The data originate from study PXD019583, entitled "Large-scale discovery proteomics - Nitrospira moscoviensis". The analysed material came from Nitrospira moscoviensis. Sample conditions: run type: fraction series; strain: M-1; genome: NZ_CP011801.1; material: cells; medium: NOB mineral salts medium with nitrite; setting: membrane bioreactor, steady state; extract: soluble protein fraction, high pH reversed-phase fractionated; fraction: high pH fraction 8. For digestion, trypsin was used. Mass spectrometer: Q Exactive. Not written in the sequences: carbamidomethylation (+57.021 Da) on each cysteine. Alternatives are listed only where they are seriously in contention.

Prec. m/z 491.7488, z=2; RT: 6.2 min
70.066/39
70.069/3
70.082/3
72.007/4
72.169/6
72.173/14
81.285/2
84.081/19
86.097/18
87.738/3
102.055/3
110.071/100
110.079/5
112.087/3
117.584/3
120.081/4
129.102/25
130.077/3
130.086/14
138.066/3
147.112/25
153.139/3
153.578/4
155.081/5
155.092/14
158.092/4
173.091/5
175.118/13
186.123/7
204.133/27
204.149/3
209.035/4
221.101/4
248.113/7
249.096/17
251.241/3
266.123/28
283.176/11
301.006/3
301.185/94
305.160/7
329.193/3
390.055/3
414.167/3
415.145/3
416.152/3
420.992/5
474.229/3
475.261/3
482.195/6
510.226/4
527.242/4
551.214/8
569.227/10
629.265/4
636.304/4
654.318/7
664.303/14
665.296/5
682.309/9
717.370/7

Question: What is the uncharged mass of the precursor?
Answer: With 1.00728 as the proton mass, (m/z − 1.00728) × 2 = 981.483 Da.

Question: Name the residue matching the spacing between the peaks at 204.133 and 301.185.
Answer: Peak-to-peak difference 97.052; matches proline (P), residue mass 97.053.

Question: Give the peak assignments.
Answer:
P immonium 70.066
K-17 immonium 84.081
L/I immonium 86.097
H immonium 110.071
y1-18 129.102
y1-17 130.086
y1 147.112
internal-PG 155.081
y2-18 186.123
y2 204.133
b2-18 248.113
b2-17 249.096
b2 266.123
y3-18 283.176
y3 301.185
b4 482.195
b5-18 551.214
b5 569.227
a6 654.318
b6-18 664.303
b6 682.309
y7 717.370

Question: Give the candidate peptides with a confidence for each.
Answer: HQTDSLPGK
Estimated confidence: confident, 99%

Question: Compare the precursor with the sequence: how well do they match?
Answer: -5.0 ppm, based on a calculated m/z of 491.7513.

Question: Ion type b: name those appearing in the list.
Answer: b2, b4, b5 and b6.

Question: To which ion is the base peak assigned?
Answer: Identity of m/z 110.071: H immonium - the immonium ion of histidine.